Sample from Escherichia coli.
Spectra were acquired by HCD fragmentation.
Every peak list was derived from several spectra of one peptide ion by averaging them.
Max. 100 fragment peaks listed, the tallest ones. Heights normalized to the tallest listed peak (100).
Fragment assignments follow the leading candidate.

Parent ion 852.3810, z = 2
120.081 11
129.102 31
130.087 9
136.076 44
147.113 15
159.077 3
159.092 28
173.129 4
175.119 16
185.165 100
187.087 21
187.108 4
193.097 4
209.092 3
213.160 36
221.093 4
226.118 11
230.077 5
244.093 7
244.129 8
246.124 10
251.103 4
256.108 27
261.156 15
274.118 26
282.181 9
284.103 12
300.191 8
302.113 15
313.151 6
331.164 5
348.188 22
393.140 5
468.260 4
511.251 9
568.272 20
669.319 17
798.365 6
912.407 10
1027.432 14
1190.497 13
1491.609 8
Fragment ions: 129.102 (y1-H2O) | 130.087 (y1-NH3) | 136.076 (imm(Y)) | 147.113 (y1) | 159.077 (internal TG) | 159.092 (imm(W)) | 185.165 (a2) | 193.097 (internal GY-CO) | 213.160 (b2) | 221.093 (internal GY) | 230.077 (internal DN) | 244.093 (internal NE) | 244.129 (y2-NH3) | 251.103 (internal YS) | 261.156 (y2) | 274.118 (internal S[Formyl]W-CO) | 284.103 (internal S[Formyl]W-H2O) | 300.191 (a3) | 302.113 (internal S[Formyl]W) | 331.164 (y3-NH3) | 348.188 (y3) | 393.140 (internal YDN) | 511.251 (y4) | 568.272 (y5) | 669.319 (y6) | 798.365 (y7) | 912.407 (y8) | 1027.432 (y9) | 1190.497 (y10) | 1491.609 (y12)
ID: LVS[Formyl]WYDNETGYSNK
Confidence: very strong, 98%
Elemental formula: C76H106N18O27
Calculated mass: 1702.7475 Da
Bond coverage: 11 of 13
Organism: Escherichia coli
Order not shown by the fragments: L1-V2, S3-W4